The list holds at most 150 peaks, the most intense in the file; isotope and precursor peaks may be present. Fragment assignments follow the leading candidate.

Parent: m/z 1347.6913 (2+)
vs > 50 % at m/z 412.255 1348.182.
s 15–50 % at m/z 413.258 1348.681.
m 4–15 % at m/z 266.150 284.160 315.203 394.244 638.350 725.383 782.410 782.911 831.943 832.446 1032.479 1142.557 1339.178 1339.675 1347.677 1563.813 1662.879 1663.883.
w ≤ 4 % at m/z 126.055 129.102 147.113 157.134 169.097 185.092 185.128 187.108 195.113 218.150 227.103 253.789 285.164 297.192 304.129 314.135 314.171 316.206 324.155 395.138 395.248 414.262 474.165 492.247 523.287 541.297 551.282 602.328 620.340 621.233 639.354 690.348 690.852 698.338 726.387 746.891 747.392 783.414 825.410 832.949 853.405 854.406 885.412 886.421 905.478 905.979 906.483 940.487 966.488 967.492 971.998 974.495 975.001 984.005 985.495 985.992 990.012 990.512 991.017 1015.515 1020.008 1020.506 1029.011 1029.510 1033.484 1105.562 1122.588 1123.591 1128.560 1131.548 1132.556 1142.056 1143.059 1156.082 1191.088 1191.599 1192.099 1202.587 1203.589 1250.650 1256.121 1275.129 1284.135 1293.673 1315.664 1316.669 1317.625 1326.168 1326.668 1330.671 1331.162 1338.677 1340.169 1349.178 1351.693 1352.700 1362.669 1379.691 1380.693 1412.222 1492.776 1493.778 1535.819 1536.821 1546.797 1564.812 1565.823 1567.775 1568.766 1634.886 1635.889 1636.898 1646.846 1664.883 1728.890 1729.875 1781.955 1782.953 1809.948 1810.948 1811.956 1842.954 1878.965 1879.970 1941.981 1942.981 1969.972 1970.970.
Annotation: 147.113 is y1, 218.150 is y2, 315.203 is y3, 412.255 is y4, 541.297 is y5, 638.350 is y6, 725.383 is y7, 885.412 is y8, 1032.479 is y9, 1131.548 is y10, 1202.587 is y11, 1315.664 is y12, 990.012 is y17(2+), 1191.088 is y21(2+), 185.128 is b2, 314.171 is b3, 853.405 is b8, 966.488 is b9, 1122.588 is b10, 1250.650 is b11, 1379.691 is b12, 690.348 is b12(2+), 1492.776 is b13, 746.891 is b13(2+), 1563.813 is b14, 782.410 is b14(2+), 1662.879 is b15, 831.943 is b15(2+), 1809.948 is b16, 905.478 is b16(2+), 1969.972 is b17, 985.495 is b17(2+), 1029.011 is b18(2+), 1142.056 is b20(2+), 129.102 is y1-H2O, 297.192 is y3-H2O, 394.244 is y4-H2O, 523.287 is y5-H2O, 620.340 is y6-H2O, 698.338 is b7-H2O, 1105.562 is b10-NH3, 1362.669 is b12-NH3, 1546.797 is b14-NH3, 1020.008 is b18-H2O(2+), 157.134 is a2, 825.410 is a8, 1351.693 is a12, 1535.819 is a14, 1634.886 is a15, 1781.955 is a16, 1941.981 is a17, 1338.677 is prec-H2O(2+), 1339.178 is prec-NH3(2+), 1347.677 is prec(2+), 169.097 is internal PA, 185.092 is internal SP, 195.113 is internal PP, 227.103 is internal PE, 266.150 is internal PPA, 285.164 is internal RQ, 314.135 is internal SPE, 324.155 is internal PEP, 395.138 is internal FC(cam)S, 474.165 is internal C(cam)SPE, 492.247 is internal PEPPA, 316.206 is y3 iso1, 395.248 is y4-H2O iso1, 413.258 is y4 iso1, 414.262 is y4 iso2, 639.354 is y6 iso1, 690.852 is b12(2+) iso1, 726.387 is y7 iso1, 747.392 is b13(2+) iso1, 782.911 is b14(2+) iso1, 783.414 is b14(2+) iso2, 832.446 is b15(2+) iso1, 832.949 is b15(2+) iso2, 854.406 is b8 iso1, 886.421 is y8 iso1, 905.979 is b16(2+) iso1, 906.483 is b16(2+) iso2, 967.492 is b9 iso1, 985.992 is b17(2+) iso1, 990.512 is y17(2+) iso1, 991.017 is y17(2+) iso2, 1020.506 is b18-H2O(2+) iso1, 1029.510 is b18(2+) iso1, 1033.484 is y9 iso1, 1123.591 is b10 iso1, 1132.556 is y10 iso1, 1191.599 is y21(2+) iso1, 1192.099 is y21(2+) iso2, 1203.589 is y11 iso1, 1316.669 is y12 iso1, 1339.675 is prec-NH3(2+) iso1, 1340.169 is prec-NH3(2+) iso2, 1352.700 is a12 iso1, 1380.693 is b12 iso1, 1493.778 is b13 iso1, 1536.821 is a14 iso1, 1564.812 is b14 iso1, 1565.823 is b14 iso2, 1635.889 is a15 iso1, 1636.898 is a15 iso2, 1663.883 is b15 iso1, 1664.883 is b15 iso2, 1782.953 is a16 iso1, 1810.948 is b16 iso1, 1811.956 is b16 iso2, 1942.981 is a17 iso1, 1970.970 is b17 iso1
Call: ALEATTEHIRQELAVFC(cam)SPEPPAK
ID confidence: 99%
Modifications: carbamidomethylation on C17
Calculated mass: 2693.3483 Da
Matched intensity: 72%
Bonds covered: 19 of 23
Protein: Talin-1 (TLN1, Q9Y490)
Protein positions: 2145-2168
Taxon: Homo sapiens
Neutral mass: 2693.368 Da
Stretches of unproven order: A1-L2, A4-E7

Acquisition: Organism of origin: Homo sapiens. Conditions of this sample: clinical group: histologically normal; time: fetal; material: heart; extract: basic reversed-phase peptide fractionation; method: basic reversed-phase fractionation, LTQ Orbitrap Elite; fraction: 14. Proteins were digested with trypsin. The spectra were recorded with HCD fragmentation.